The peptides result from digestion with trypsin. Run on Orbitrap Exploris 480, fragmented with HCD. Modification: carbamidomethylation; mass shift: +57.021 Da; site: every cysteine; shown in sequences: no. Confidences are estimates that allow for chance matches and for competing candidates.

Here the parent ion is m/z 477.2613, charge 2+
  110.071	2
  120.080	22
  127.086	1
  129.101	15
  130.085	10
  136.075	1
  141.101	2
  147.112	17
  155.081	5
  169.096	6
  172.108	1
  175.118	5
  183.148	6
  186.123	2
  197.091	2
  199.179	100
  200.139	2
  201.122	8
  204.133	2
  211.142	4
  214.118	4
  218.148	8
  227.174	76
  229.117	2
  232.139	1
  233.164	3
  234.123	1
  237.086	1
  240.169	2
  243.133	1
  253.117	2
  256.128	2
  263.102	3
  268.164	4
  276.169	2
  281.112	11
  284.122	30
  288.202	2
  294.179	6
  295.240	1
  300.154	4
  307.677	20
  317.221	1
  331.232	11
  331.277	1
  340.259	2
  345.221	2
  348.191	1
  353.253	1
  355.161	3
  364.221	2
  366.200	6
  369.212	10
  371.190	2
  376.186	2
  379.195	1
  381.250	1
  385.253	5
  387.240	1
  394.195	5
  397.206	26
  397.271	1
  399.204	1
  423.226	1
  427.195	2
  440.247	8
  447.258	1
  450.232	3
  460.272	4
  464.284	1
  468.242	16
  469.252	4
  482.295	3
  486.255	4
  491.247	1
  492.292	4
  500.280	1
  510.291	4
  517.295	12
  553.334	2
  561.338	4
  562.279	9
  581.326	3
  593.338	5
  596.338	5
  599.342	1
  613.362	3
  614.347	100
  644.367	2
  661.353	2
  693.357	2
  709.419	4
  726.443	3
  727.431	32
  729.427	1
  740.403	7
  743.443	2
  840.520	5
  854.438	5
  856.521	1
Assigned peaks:
- imm F, 120.08
- y1, 175.12
- a2, 186.12
- b2-NH3, 197.09
- b2, 214.12
- y2, 288.20
- y3, 345.22
- y4, 492.29
- y5, 593.34
- y6, 740.40
- y7, 854.44
Ranked matches:
- VNFTFGIR: fairly confident
Monoisotopic mass: 952.5131 Da | Mass error: -5.2 ppm | Explained intensity: 8% | Cleavages seen: 7 of 7 | Neutral mass: 952.508 Da | Order not fixed by the main ion series: none